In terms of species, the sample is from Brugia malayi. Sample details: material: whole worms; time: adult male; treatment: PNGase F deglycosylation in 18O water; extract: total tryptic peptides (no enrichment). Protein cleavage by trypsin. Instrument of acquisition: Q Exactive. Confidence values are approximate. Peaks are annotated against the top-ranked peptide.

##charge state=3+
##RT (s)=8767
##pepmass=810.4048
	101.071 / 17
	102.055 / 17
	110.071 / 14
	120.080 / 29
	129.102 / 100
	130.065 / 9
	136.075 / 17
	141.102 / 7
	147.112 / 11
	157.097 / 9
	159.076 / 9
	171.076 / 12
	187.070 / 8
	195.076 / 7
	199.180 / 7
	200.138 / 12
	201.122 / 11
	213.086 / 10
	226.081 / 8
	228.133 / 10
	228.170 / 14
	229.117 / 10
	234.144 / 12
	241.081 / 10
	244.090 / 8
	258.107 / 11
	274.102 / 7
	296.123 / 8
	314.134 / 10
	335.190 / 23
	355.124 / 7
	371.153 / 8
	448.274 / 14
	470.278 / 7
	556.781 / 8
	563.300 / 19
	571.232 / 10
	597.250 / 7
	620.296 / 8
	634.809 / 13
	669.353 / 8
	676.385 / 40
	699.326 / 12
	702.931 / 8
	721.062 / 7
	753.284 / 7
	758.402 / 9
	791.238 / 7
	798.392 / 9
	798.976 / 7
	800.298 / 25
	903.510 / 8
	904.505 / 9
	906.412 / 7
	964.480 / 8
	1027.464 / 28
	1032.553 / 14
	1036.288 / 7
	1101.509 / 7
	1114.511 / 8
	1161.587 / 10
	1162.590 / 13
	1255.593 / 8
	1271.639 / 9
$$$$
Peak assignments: 101.071 [Imm-Q], 102.055 [Imm-E], 129.102 [y1-H2O+], 147.112 [y1+], 228.170 [b2+], 234.144 [y2+], 258.107 [internal EGA], 274.102 [internal SEG], 296.123 [internal PSE-H2O], 314.134 [internal PSE], 335.190 [y3+], 371.153 [internal PSEG], 448.274 [y4+], 563.300 [y5+], 571.232 [internal PSEGAE], 634.809 [b12++], 669.353 [b7+], 676.385 [y6+], 699.326 [b13++], 798.392 [b8+], 903.510 [y8+], 904.505 [y8+ iso1], 1027.464 [b10+], 1032.553 [y9+], 1101.509 [y20++], 1161.587 [y10+], 1162.590 [y10+ iso1], 1271.639 [y11-H2O+]
Peptide call: KVPSEGAENDLQEENILDLTSK
Est. probability: 99%
Elemental formula: C102H169N27O41
Calculated mass: 2428.1969 Da
Share of listed intensity explained: 57%
Bonds covered: 13 of 21
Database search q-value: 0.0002
Protein: Anion exchange protein (Bm9545, A0A0I9N7P2)
Location: 185-206
Organism: Brugia malayi
Observed mass: 2428.193 Da